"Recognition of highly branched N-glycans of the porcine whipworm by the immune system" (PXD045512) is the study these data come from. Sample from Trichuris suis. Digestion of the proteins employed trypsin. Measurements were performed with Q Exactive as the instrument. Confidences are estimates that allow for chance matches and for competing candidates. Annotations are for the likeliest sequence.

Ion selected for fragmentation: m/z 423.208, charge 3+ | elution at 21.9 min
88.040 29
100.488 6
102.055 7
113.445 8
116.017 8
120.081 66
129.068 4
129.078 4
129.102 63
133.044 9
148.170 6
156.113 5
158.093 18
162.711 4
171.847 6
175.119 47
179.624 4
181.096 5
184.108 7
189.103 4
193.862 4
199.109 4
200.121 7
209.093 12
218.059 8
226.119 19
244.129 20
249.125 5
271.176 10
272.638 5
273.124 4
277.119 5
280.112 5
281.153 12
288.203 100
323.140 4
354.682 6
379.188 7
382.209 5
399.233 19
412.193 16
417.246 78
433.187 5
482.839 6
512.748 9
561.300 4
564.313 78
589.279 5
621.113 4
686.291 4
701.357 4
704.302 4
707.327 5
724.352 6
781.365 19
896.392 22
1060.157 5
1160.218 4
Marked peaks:
y1 +R 175.12
y2 +L 288.20
y3 +E 417.25
y4 +F 564.31
y6 +GC[Carbamidomethyl] 781.37
y7 +D 896.39
y8^2+ +K 512.75
b2 +DK 244.13
b5^2+ +KDG 272.64
b6 +C[Carbamidomethyl] 704.30
y1-NH3 158.09
y2-NH3 271.18
y3-H2O 399.23
y3-H2O^2+ 200.12
b2-H2O 226.12
b6-H2O 686.29
a1 88.04
internal-GC[Carbamidomethyl] 218.06
internal-FE-CO 249.13
internal-FE 277.12
immonium E 102.06
immonium F 120.08
immonium C(cam) 133.04
Interpretation: DKKDGC[Carbamidomethyl]FELR 0.98
Mods: carbamidomethylation on C6; Chemical formula: C53H86N16O18S; Matched intensity: 69%; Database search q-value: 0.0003; Protein: Uncharacterized protein (M514_10152, A0A085N0C9); Position in protein: 259-268; Observed mass: 1266.602 Da; Order not fixed by the main ion series: D1-K2